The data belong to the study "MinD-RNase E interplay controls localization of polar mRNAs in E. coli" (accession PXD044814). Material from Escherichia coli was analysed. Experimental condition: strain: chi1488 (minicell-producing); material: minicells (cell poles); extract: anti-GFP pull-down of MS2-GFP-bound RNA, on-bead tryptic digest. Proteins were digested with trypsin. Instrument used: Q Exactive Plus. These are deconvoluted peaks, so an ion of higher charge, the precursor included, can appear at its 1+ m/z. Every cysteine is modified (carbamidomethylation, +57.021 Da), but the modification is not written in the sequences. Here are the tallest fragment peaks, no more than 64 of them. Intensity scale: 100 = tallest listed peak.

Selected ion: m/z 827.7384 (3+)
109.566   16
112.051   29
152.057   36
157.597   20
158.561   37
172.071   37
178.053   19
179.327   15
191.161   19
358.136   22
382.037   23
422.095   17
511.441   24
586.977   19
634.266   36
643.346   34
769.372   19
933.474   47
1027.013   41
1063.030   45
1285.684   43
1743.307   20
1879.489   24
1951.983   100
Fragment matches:
1285.684	y11
643.346	y11++
1951.983	y17
1027.013	y18++ +T
172.071	b2 +NG
358.136	b4 +GE
Proposed peptide: NGGEATSGFFEVPKNETKENGIR 0.60